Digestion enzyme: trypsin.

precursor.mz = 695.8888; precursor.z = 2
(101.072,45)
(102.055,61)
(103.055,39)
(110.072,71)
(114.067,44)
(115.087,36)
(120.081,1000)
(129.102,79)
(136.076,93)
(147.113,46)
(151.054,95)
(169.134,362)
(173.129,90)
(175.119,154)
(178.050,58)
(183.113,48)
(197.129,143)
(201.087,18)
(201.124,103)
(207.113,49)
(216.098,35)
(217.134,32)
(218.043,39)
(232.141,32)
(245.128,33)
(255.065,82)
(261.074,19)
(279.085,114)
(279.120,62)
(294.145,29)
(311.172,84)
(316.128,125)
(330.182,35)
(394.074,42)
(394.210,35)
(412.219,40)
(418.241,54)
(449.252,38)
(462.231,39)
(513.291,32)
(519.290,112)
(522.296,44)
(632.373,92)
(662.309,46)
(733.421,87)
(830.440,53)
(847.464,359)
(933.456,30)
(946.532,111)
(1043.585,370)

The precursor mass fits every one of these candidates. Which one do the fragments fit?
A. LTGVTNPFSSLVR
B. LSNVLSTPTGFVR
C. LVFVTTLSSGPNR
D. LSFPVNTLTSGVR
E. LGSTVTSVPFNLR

Option D: LSFPVNTLTSGVR.

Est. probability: 99%
Interpreted peaks: 120.081 (immonium F); 169.134 (PV-28 internal); 173.129 (a2); 175.119 (y1); 183.113 (b2-18); 197.129 (PV internal); 201.124 (b2); 216.098 (NT internal); 217.134 (FP-28 internal); 245.128 (FP internal); 311.172 (PVN internal); 330.182 (b3-18); 412.219 (PVNT internal); 418.241 (y4); 513.291 (y10-18^2); 519.290 (y5); 522.296 (y10^2); 632.373 (y6); 733.421 (y7); 830.440 (y8-17); 847.464 (y8); 946.532 (y9); 1043.585 (y10)